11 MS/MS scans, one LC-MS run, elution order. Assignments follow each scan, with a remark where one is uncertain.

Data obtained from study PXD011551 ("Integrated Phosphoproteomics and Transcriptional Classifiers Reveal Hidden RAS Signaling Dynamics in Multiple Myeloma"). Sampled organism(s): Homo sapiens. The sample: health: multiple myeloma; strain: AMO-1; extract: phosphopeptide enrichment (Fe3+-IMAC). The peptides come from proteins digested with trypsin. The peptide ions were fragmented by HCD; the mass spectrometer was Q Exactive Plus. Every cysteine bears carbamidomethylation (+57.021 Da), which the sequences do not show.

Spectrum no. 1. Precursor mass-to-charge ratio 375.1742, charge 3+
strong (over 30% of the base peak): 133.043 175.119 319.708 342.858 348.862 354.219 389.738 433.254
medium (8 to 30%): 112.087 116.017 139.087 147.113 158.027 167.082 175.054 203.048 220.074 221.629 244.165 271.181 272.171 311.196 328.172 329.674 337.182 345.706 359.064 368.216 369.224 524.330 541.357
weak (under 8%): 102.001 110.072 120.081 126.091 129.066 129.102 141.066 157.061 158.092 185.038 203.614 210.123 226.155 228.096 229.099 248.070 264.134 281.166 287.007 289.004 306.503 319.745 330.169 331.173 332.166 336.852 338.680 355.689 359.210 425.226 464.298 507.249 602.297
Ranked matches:
1. CSAS[+79.9663]PPLRR (0.99)
Share of listed intensity explained: 50% | Backbone bonds with an ion: 4 of 8 | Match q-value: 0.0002
Explained peaks: imm. R-17 (112.087) | a1 (133.043) | y1-17 (158.092) | y1 (175.119) | a2 (220.074) | b2 (248.070) | y4^2+ (271.181) | y5-17^2+ (311.196) | y5^2+ (319.708) | y6-98^2+ (354.219) | y7-98^2+ (389.738) | y8-98^2+ (433.254) | int. PPLR (464.298) | y4-17 (524.330) | y4 (541.357)

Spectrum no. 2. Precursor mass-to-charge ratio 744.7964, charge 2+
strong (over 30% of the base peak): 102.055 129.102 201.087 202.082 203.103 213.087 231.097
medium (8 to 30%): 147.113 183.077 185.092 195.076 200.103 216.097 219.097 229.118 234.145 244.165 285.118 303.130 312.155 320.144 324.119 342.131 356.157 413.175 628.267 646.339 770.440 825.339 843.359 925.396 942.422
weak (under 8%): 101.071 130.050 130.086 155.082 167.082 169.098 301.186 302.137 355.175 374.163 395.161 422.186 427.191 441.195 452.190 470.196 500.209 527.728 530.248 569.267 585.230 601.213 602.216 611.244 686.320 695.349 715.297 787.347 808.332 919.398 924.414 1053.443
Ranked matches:
1. SNTAGSQS[+79.9663]QVETEA (0.60)
2. SNTAGS[+79.9663]QSQVETEA (0.35)
Explained peaks for the first candidate: imm. Q (101.071) | imm. E (102.055) | y2-18 (201.087) | b2 (202.082) | int. AGS (216.097) | y2 (219.097) | b3-18 (285.118) | y3-18 (302.137) | b3 (303.130) | y3 (320.144) | b4-18 (356.157) | b4 (374.163) | b5-18 (413.175) | b6-18 (500.209) | y5-18 (530.248) | b7-18 (628.267) | b8-98 (715.297) | b9-98 (843.359) | b10-98 (942.422)

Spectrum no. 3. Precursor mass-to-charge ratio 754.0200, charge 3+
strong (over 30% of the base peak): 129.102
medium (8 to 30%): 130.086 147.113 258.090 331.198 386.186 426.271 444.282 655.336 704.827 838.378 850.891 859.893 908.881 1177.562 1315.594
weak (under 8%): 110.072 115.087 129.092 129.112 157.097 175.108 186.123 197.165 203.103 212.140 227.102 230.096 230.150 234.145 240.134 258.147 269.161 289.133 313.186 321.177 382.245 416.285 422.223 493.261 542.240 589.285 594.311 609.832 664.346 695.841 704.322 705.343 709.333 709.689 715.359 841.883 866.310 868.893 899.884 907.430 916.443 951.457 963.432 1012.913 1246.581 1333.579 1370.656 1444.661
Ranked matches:
1. TTKIPCKSS[+79.9663]PELEDTATSSK (0.85)
2. TTKIPCKS[+79.9663]SPELEDTATSSK (0.10)
Share of listed intensity explained: 71% | Backbone bonds with an ion: 13 of 19
Explained peaks for the first candidate: y1-18 (129.102) | y1-17 (130.086) | y1 (147.113) | b3-18^2+ (157.097) | a2 (175.108) | b2 (203.103) | int. TK-18 (212.140) | int. PE (227.102) | int. PC-28 (230.096) | int. TK (230.150) | y2 (234.145) | int. PC (258.090) | int. CK (289.133) | b3-18 (313.186) | y3 (321.177) | b3 (331.198) | int. PCK (386.186) | a4 (416.285) | y4 (422.223) | b4-18 (426.271) | b4 (444.282) | y5 (493.261) | b9^2+ (542.240) | y11^2+ (589.285) | y6 (594.311) | y7 (709.333) | y8 (838.378) | y16-98^2+ (859.893) | y16-18^2+ (899.884) | y16^2+ (908.881) | y17-98^2+ (916.443) | y9 (951.457) | y11 (1177.562) | y12-98 (1246.581)

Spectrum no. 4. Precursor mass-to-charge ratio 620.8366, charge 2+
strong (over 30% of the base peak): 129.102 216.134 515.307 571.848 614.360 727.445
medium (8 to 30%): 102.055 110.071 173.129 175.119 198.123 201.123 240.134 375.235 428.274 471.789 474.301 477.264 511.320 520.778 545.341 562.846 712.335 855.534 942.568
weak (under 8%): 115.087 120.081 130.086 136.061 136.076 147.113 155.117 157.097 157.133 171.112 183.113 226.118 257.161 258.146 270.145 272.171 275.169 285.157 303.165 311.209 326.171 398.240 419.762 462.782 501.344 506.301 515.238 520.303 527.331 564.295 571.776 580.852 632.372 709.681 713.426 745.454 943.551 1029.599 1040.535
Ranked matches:
1. LSSKLS[+79.9663]AVSLR (0.99)
Share of listed intensity explained: 69% | Backbone bonds with an ion: 8 of 10
Explained peaks: int. AV (171.112) | a2 (173.129) | y1 (175.119) | b2-18 (183.113) | int. SK-18 (198.123) | b2 (201.123) | int. SK (216.134) | int. AVS-18 (240.134) | int. AVS (258.146) | b3-18 (270.145) | int. SSK-18 (285.157) | int. SSK (303.165) | y3 (375.235) | b4-18 (398.240) | y8-98^2+ (428.274) | y9-98^2+ (471.789) | y4 (474.301) | y8^2+ (477.264) | b5-18 (511.320) | y10-98^2+ (515.307) | y9^2+ (520.778) | y5-18 (527.331) | y5 (545.341) | y10^2+ (564.295) | p-98^2+ (571.848) | y6-98 (614.360) | y6 (712.335) | y7-98 (727.445) | y8-98 (855.534) | y9-98 (942.568) | y10-98 (1029.599) | y9 (1040.535)

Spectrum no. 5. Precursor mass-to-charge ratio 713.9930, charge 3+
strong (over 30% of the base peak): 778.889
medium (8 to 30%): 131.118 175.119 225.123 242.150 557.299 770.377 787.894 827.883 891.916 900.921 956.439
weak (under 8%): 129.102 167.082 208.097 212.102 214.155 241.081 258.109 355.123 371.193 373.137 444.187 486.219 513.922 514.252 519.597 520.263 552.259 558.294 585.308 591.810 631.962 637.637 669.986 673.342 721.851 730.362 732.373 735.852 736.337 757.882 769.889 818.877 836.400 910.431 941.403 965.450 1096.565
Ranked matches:
1. LQEDPNYS[+79.9663]PQRFPNAQR (0.99)
Share of listed intensity explained: 68% | Backbone bonds with an ion: 7 of 16
Explained peaks: y1 (175.119) | int. PN (212.102) | a2 (214.155) | b2-17 (225.123) | b2 (242.150) | int. QE (258.109) | int. QED-18 (355.123) | b3 (371.193) | int. QED (373.137) | b4 (486.219) | y9^2+ (557.299) | y5 (585.308) | y10-98^2+ (591.810) | y11-98^2+ (673.342) | y12-98^2+ (730.362) | y6 (732.373) | y13-98^2+ (778.889) | y13-18^2+ (818.877) | y13^2+ (827.883) | y14-98^2+ (836.400) | y15-98^2+ (900.921) | y15-17^2+ (941.403) | y9-17 (1096.565)

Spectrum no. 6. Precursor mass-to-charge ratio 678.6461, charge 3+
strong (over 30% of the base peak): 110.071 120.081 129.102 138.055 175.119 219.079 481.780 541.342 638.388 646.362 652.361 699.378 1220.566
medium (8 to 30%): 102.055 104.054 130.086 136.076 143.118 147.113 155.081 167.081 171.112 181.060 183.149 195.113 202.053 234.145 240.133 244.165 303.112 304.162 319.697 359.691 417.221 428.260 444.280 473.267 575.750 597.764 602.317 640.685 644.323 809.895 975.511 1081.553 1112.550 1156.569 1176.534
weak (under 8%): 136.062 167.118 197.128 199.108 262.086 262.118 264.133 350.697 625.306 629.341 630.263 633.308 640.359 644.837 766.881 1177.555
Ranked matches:
1. MGNLQNS[+79.9663]PVNM[+15.9949]NPPPLSK (0.90)
Share of listed intensity explained: 21% | Backbone bonds with an ion: 5 of 17 | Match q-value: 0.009
Explained peaks: imm. M (104.054) | y1-18 (129.102) | y1-17 (130.086) | y1 (147.113) | y2 (234.145) | b3 (303.112) | y6^2+ (319.697) | y4 (444.280) | y6 (638.388)

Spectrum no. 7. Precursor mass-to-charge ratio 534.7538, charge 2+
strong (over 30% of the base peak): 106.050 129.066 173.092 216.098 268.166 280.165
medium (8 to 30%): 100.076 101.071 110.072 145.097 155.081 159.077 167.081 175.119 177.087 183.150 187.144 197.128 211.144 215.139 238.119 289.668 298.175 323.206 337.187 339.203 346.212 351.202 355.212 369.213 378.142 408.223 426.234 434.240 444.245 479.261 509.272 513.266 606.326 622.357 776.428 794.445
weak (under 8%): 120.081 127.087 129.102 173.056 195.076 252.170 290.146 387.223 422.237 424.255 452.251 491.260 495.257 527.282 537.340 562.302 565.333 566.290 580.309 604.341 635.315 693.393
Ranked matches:
1. ATLTAS[+79.9663]PLGAS (0.95)
Share of listed intensity explained: 56% | Backbone bonds with an ion: 5 of 10 | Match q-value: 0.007
Explained peaks: int. GA-28 (101.071) | y1 (106.050) | int. GA (129.066) | a2 (145.097) | b2-18 (155.081) | y2-18 (159.077) | b2 (173.092) | y2 (177.087) | int. PL-28 (183.150) | int. TL-28 (187.144) | int. TL-18 (197.128) | int. PL (211.144) | int. TL (215.139) | y3-18 (216.098) | b3-18 (268.166) | int. PLGA (339.203) | b4-18 (369.213) | int. S[+79.9663]PL (378.142) | b4 (387.223) | y5-18 (426.234) | y5 (444.245) | y6-98 (513.266) | b6-98 (527.282) | b9-98 (794.445)

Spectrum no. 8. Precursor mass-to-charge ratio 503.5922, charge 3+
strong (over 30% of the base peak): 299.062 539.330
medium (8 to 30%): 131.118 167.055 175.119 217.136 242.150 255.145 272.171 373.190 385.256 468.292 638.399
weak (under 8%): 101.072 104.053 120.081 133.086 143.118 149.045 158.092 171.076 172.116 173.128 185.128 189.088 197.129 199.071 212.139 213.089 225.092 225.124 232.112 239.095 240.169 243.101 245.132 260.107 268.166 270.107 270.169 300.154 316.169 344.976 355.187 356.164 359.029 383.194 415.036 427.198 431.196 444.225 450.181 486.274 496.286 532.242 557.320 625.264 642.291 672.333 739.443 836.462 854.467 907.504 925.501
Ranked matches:
1. IQMLADTVAT[+79.9663]LPR (0.99)
Share of listed intensity explained: 70% | Backbone bonds with an ion: 7 of 12
Explained peaks: imm. Q (101.072) | imm. M (104.053) | y1-17 (158.092) | y1 (175.119) | int. LA (185.128) | int. ML-28 (217.136) | b2-17 (225.124) | int. QM-28 (232.112) | b2 (242.150) | int. ML (245.132) | y2-17 (255.145) | int. QM (260.107) | y5-98^2+ (270.169) | y2 (272.171) | int. LAD (300.154) | int. MLA (316.169) | b3-17 (356.164) | b3 (373.190) | y3 (385.256) | int. MLAD (431.196) | int. QMLA (444.225) | y4-98 (468.292) | b4 (486.274) | y5-98 (539.330) | y6-98 (638.399) | b6 (672.333) | y7-98 (739.443) | y8-98 (854.467) | y9-98 (925.501)

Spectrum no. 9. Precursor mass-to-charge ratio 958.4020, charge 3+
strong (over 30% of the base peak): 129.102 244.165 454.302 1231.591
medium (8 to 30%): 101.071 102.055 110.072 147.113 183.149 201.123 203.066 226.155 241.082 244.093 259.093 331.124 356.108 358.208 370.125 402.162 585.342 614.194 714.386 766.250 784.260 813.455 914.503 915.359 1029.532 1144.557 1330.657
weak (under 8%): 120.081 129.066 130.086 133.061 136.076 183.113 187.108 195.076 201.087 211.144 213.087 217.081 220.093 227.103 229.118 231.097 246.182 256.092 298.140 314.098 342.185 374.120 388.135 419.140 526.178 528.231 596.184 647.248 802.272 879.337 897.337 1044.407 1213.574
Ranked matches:
1. EEEEDS[+79.9663]TIEASDQVSDDTVEMPLPK (0.50)
2. EEEEDSTIEAS[+79.9663]DQVSDDTVEMPLPK (0.30)
3. EEEEDST[+79.9663]IEASDQVSDDTVEMPLPK (0.20)
Explained peaks for the first candidate: imm. Q (101.071) | a1 (102.055) | y1-18 (129.102) | y1-17 (130.086) | y1 (147.113) | int. TV-18 (183.113) | int. PL-28 (183.149) | int. VS (187.108) | int. EA (201.087) | int. TV (201.123) | int. SD (203.066) | int. PL (211.144) | int. DT (217.081) | y2-18 (226.155) | int. VE (229.118) | a2 (231.097) | b2-18 (241.082) | int. DQ (244.093) | y2 (244.165) | b2 (259.093) | int. SDQ (331.124) | int. MPL (342.185) | int. EED-18 (356.108) | b3-18 (370.125) | int. EED (374.120) | b3 (388.135) | int. ASDQ (402.162) | int. SDDT (419.140) | y4 (454.302) | y5 (585.342) | b5-18 (614.194) | y6 (714.386) | b7-98 (802.272) | y7 (813.455) | y8 (914.503) | b8-98 (915.359) | y9 (1029.532) | b9-98 (1044.407) | y10 (1144.557) | y11-18 (1213.574) | y11 (1231.591) | y12 (1330.657)

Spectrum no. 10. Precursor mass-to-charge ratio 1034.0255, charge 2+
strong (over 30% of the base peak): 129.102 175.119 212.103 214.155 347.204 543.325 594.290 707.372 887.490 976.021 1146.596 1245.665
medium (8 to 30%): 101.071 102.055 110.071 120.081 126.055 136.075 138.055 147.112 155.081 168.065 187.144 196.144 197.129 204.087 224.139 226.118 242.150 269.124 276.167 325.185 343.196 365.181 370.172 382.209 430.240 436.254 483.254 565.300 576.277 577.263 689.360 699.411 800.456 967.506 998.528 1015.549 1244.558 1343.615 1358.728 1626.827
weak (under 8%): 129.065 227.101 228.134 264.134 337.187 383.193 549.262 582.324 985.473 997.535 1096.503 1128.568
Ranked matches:
1. QLTGPNLVMQSTGVLT[+79.9663]ATR (0.90)
Share of listed intensity explained: 60% | Backbone bonds with an ion: 7 of 18 | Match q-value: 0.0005
Explained peaks: a1 (101.071) | int. GP (155.081) | y1 (175.119) | int. PN (212.103) | a2 (214.155) | b2-18 (224.139) | int. NL (228.134) | b2 (242.150) | int. GPN (269.124) | y2 (276.167) | b3-18 (325.185) | b3 (343.196) | y3 (347.204) | int. TGPN (370.172) | b4-18 (382.209) | b4-17 (383.193) | y4-98 (430.240) | y5-98 (543.325) | b6-17 (594.290) | y7-98 (699.411) | b7-17 (707.372) | y8-98 (800.456) | y9-98 (887.490) | y9 (985.473) | y10-98 (1015.549) | y10-17 (1096.503) | y11-98 (1146.596) | y11 (1244.558) | y12-98 (1245.665)

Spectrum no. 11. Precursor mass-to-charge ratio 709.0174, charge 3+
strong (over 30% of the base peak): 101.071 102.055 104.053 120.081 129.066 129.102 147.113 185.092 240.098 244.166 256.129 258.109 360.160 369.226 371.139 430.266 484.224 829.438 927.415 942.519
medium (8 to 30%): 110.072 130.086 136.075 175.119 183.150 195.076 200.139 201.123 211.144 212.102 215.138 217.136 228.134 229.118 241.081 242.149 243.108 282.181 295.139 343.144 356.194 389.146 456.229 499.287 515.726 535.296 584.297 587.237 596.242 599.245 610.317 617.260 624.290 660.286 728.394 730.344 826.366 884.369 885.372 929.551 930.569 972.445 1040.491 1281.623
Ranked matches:
1. EQMIDLQNLLTTQS[+79.9663]PSVK (0.95)
Share of listed intensity explained: 62% | Backbone bonds with an ion: 10 of 17 | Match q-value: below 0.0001
Explained peaks: imm. Q (101.071) | a1 (102.055) | imm. M (104.053) | y1-18 (129.102) | y1-17 (130.086) | y1 (147.113) | int. PS (185.092) | int. NL-28 (200.139) | int. ID-28 (201.123) | int. LT (215.138) | int. NL (228.134) | int. ID (229.118) | b2-18 (240.098) | b2-17 (241.081) | int. LQ (242.149) | int. QN (243.108) | b2 (258.109) | int. LQN (356.194) | int. MID (360.160) | b3-18 (371.139) | b3 (389.146) | y4 (430.266) | b4-18 (484.224) | y5-98 (499.287) | b5-18 (599.245) | b5 (617.260) | y7-98 (728.394) | b6 (730.344) | y7 (826.366) | y8-98 (829.438) | y8 (927.415) | y9-98 (942.519) | b8 (972.445) | y9 (1040.491)